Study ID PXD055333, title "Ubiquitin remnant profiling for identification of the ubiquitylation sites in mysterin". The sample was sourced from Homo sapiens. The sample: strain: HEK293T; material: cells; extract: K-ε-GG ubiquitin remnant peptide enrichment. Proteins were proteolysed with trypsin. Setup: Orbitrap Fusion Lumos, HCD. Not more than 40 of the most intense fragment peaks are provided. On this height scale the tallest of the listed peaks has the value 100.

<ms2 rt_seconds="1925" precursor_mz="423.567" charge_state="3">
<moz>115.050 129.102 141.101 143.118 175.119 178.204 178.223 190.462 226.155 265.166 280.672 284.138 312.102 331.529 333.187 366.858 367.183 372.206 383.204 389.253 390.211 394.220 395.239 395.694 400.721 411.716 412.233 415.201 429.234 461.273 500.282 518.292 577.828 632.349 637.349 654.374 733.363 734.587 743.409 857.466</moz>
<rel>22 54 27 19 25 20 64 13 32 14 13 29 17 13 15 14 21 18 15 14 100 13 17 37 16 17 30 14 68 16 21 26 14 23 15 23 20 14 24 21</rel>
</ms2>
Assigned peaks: {"y1": 175.119, "b2": 226.155, "y3": 333.187, "y4-H2O": 372.206, "y4": 390.211, "b3-H2O": 394.220, "b3": 412.233, "y7++": 429.234, "y5": 632.349, "b5": 637.349, "y7": 857.466}
Top hit: KPWPQK[+114.0429]GTGR
Probability correct: 0.99
PTMs: a diglycine remnant of ubiquitin on K6
Monoisotopic mass: 1267.6786 Da
Share of listed intensity explained: 36%
Bonds covered: 6 of 9
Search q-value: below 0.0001
Source protein: Large ribosomal subunit protein uL4m (MRPL4, Q9BYD3)
Organism: Homo sapiens
Precursor neutral mass: 1267.679 Da